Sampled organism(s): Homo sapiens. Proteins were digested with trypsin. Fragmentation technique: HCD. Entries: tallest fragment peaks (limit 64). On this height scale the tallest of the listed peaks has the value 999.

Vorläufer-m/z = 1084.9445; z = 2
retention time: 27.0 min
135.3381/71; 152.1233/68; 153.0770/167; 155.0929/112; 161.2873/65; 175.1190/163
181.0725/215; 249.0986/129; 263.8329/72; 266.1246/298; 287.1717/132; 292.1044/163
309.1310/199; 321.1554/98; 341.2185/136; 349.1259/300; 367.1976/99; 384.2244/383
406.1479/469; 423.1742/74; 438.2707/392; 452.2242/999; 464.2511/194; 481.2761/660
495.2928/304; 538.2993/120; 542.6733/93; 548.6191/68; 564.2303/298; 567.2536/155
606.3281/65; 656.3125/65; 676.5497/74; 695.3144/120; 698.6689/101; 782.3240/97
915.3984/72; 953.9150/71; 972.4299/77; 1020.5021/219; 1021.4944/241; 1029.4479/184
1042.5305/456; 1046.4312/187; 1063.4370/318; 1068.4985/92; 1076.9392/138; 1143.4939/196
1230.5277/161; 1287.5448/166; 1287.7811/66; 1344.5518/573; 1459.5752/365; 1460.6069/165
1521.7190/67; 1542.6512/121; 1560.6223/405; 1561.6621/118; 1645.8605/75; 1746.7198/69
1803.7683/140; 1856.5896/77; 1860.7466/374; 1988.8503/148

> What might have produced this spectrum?
[Carbamyl]-HQGGWTDGGSGGGGGYQDGGYR (confidence 99%)

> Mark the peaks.
452.22 is y4 | 1344.55 is y15 | 406.15 is b4-NH3 | 1560.62 is y17 | 1860.75 is y20 | 1459.58 is y16 | 349.13 is b3-NH3 | 181.07 is b1 | 309.13 is b2 | 1143.49 is y12 | 1029.45 is y10 | 153.08 is a1 | 1287.54 is y14 | 292.10 is b2-NH3 | 175.12 is y1 | 1230.53 is y13 | 567.25 is y5 | 1988.85 is y21 | 695.31 is y6 | 321.16 is y2-NH3 | 972.43 is y9 | 423.17 is b4 | 915.40 is y8 | 1746.72 is y18

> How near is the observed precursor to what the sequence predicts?
That is an error of +2.4 ppm, since the calculated m/z is 1084.9419.

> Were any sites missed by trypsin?
No missed sites.

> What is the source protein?
Protein FAM98A (FAM98A, Q8NCA5), residues 379 to 400.